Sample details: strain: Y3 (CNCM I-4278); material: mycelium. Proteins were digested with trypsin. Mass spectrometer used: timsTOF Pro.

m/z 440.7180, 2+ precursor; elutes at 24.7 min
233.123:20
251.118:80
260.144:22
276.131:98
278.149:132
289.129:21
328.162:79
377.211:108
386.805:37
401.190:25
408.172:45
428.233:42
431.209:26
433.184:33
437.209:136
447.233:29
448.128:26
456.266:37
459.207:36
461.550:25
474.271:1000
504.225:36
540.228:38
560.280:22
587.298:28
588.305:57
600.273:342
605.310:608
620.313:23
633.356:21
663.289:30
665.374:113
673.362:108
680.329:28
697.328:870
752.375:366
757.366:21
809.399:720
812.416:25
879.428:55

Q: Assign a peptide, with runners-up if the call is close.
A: {"AGFMPVMK": "secure, 99%"}

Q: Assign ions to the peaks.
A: y4 = 474.271; y7 = 809.399; y5 = 605.310; y6 = 752.375; y2 = 278.149; b3 = 276.131; internal-MPVM = 459.207; b5 = 504.225; internal-GFMP = 433.184

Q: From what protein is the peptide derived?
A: Integral membrane protein (PDIGIT_LOCUS3211, A0A9W4U5E6), residues 169 to 176.

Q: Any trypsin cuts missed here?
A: None present.

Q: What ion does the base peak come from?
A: The signal at m/z 474.271 is annotated y4: the last 4 residues (PVMK), charge 1+.